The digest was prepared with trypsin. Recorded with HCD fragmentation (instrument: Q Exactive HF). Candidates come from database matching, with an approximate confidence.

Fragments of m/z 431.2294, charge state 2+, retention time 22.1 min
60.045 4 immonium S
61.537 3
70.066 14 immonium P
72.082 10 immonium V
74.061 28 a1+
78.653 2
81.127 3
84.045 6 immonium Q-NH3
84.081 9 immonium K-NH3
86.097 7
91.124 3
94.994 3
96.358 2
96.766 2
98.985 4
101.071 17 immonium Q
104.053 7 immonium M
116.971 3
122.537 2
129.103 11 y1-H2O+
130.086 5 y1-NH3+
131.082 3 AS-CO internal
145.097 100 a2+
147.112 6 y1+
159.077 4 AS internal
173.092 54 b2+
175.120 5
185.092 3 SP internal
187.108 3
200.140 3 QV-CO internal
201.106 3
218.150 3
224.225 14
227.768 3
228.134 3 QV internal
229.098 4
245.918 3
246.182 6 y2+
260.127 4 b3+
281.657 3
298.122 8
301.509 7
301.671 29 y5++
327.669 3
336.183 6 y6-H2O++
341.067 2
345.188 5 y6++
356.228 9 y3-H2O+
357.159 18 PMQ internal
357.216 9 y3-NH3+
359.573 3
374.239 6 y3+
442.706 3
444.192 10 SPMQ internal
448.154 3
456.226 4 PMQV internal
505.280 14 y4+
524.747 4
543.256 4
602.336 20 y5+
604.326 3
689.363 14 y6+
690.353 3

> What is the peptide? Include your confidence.
TASPMQVK
Reliability: almost certain, 99%

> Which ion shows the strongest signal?
Assignment for m/z 145.097: a2+, i.e. the first 2 residues (TA), charge 1+, minus CO.

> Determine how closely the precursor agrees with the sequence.
Calc. m/z 431.2286, error +1.9 ppm.

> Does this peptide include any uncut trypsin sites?
Missed sites: 0.

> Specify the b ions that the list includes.
b2 and b3.